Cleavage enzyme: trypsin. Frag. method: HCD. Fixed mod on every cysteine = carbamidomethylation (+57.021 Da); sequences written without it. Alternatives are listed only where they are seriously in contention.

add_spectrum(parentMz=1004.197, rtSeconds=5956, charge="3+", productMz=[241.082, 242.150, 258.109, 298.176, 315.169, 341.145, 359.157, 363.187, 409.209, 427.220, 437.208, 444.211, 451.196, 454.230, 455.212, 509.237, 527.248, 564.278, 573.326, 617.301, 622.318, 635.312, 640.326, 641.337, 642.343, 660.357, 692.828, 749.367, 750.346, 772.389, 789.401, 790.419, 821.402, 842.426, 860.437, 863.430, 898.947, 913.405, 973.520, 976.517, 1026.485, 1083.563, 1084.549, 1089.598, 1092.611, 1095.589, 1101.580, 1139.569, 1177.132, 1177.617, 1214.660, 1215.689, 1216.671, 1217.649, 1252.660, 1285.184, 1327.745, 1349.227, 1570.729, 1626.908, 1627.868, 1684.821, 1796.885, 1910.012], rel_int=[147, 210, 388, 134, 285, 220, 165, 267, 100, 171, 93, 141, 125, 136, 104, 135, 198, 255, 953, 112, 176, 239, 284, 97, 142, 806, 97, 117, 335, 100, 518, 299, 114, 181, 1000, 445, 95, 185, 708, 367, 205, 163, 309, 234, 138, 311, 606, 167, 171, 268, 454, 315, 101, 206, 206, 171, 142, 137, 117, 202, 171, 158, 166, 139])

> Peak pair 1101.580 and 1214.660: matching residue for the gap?
The spacing of 113.080 matches leucine or isoleucine (L/I), whose residue mass is 113.084.

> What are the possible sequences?
SVQETLYPSEHIADLLIQLAQ(deam)SPLSEK (0.99)

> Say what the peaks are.
860.44 y8
573.33 y5
660.36 y6
973.52 y9
1101.58 y10
789.40 y7
1214.66 y11
258.11 int(QE)
1095.59 y20^2
1084.55 y10-NH3
315.17 b3
640.33 b6-H2O
363.19 y3
564.28 int(PSEHI)
635.31 int(PSEHIA)
341.15 int(QET-H2O)
242.15 int(IQ)
1626.91 y15
527.25 b5-H2O
842.43 b15^2
427.22 int(Q(deam)SPL)
1177.13 y21^2
1796.89 b16
359.16 int(QET)
1083.56 y10-H2O
642.34 y6-H2O
1327.75 y12
444.21 b4
1910.01 b17
298.18 int(SPL)
451.20 int(PSEH)
1570.73 b14
821.40 b7
692.83 b12^2
898.95 b16^2

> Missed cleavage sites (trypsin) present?
Count: 0.